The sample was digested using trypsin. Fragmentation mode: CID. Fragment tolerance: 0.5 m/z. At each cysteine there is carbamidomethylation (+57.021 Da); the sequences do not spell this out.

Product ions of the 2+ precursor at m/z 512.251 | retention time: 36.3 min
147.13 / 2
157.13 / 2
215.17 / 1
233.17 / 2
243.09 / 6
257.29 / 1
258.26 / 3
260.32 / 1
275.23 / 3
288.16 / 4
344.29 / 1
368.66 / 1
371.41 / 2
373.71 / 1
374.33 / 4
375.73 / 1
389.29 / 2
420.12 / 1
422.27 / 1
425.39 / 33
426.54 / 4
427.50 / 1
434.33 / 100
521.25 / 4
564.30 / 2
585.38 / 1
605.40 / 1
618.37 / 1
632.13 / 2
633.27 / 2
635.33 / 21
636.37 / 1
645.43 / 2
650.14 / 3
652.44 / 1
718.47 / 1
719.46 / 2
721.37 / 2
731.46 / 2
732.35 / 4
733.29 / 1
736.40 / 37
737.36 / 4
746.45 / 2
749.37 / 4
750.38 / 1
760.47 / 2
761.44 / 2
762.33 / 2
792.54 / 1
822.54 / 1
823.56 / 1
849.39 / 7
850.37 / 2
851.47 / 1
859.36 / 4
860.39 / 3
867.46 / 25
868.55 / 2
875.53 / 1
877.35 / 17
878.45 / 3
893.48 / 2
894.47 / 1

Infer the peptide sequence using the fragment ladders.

The precursor at m/z 512.251 with charge 2+ has a neutral mass of 1022.487 Da.

The y series goes from the C-terminus, and its starting value is water plus a proton (19.018):
y2 275.23: +256.21 = possibly K/Q + K/Q
y3 374.33: +99.10 = V
y4 521.25: +146.92 = possibly F, or M(+15.99)
y5 635.33: +114.08 = N
y6 736.40: +101.07 = T
y7 867.46: +131.06 = M
Delta (MH+ - last y): 156.03 = perhaps R, or G + V (order unknown)

We read the b series from the N-terminus, starting from a proton (1.007):
b? 157.13: +156.12 = perhaps R, or G + V (order unknown)
b? 288.16: +131.03 = M
b? 650.14: +361.98 = an unresolved gap
b? 749.37: +99.23 = V
b? 877.35: +127.98 = K/Q
From the final b ion to the full peptide (MH+, water subtracted): 128.13 = K/Q

Combined: [gap 156.12]MTN[gap 146.92]V(K/Q)(K/Q). These steps give only the mass of each gap.

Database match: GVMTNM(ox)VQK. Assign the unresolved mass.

156.12 = GV (calculated 156.090)
146.92 = M(ox) (calculated 147.035)
Total: 1022.489 Da calculated, 1022.487 Da from the precursor.

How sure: very strong
Labelled peaks:
- b2, 157.13
- y2-17, 258.26
- y2, 275.23
- b3, 288.16
- y3, 374.33
- y7-18^2+, 425.39
- y7^2+, 434.33
- y4, 521.25
- b6-17, 633.27
- y5, 635.33
- y5 iso1, 636.37
- b6, 650.14
- a7, 721.37
- b7-18, 731.46
- b7-17, 732.35
- b7-17 iso1, 733.29
- y6, 736.40
- y6 iso1, 737.36
- b7, 749.37
- b7 iso1, 750.38
- b8-18, 859.36
- y7, 867.46
- y7 iso1, 868.55
- b8, 877.35
- b8 iso1, 878.45